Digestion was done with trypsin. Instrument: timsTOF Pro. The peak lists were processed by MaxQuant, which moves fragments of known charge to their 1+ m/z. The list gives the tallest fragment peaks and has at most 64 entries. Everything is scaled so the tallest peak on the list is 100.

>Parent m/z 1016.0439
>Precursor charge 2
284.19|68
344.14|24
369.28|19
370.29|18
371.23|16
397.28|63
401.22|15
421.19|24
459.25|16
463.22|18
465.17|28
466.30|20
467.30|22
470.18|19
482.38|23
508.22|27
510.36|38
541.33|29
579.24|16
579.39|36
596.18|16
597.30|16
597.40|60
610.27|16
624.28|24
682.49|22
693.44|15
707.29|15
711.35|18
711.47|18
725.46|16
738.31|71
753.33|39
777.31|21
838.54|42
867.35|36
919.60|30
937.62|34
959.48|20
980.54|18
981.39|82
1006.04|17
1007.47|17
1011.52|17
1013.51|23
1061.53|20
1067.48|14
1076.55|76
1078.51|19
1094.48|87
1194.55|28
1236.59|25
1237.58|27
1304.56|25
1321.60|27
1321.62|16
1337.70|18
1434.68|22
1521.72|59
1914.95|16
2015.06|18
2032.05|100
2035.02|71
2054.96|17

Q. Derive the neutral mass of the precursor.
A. That works out to 2030.073 Da: (m/z − 1.00728) × 2.

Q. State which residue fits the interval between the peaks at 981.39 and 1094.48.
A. Gap 113.09: leucine or isoleucine (L/I), residue mass 113.08.

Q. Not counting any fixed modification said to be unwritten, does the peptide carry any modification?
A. Yes. Modification entry: carbamidomethylation on C17.

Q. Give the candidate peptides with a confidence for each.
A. ILGLLSLQVLNEETSNC(+57.02)K (0.99)

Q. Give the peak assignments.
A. 284.19: b3; 371.23: internal-GLLS; 397.28: b4; 421.19: y3; 508.22: y4; 510.36: b5; 579.39: b6-H2O; 597.40: b6; 738.31: y6; 838.54: b8; 867.35: y7; 919.60: b9-H2O; 937.62: b9; 981.39: y8; 1094.48: y9; 1304.56: y11-NH3; 1321.60: y11; 1434.68: y12; 1521.72: y13

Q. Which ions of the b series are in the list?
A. b3, b4, b5, b6, b8 and b9.

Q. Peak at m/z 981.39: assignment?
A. m/z: 981.39 | Ion: y8 | Description: the last 8 residues (NEETSNCK), charge 1+

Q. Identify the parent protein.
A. Epididymal protein 13 (Eddm13, E9Q7F5), residues 83 to 100.

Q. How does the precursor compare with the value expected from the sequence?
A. That is an error of +0.7 ppm, since the calculated m/z is 1016.0432.